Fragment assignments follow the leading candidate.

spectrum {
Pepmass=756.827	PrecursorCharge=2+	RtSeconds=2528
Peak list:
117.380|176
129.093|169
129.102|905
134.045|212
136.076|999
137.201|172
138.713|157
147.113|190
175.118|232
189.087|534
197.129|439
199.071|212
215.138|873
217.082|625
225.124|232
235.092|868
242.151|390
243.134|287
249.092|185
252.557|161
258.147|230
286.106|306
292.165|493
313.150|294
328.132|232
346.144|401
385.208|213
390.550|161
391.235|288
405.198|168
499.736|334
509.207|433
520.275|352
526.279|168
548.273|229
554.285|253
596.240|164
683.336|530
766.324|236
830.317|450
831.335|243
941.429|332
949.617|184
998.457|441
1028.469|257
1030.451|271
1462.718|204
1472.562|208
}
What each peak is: 134.045 -> y1, 136.076 -> Imm-Y, 217.082 -> y2-H2O, 235.092 -> y2, 292.165 -> b2, 328.132 -> PTM[Oxidation]-H2O internal, 346.144 -> PTM[Oxidation] internal, 391.235 -> b3, 509.207 -> YPTM[Oxidation] internal, 520.275 -> b4, 596.240 -> PTM[Oxidation]YS internal, 683.336 -> b5, 766.324 -> y7-CH4SO, 830.317 -> y7, 1028.469 -> b8
Sequence: YKVEYPTM[Oxidation]YSTD
Probability correct: 0.98
PTMs: oxidation on M8; Observed mass: 1511.639 Da; Order taken from the database: Y1-K2, P6-M8, Y9-S10

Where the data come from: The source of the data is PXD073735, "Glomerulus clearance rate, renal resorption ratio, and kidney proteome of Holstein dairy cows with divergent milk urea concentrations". Sample: Bos taurus. The protease here was trypsin. Instrument | Q Exactive HF.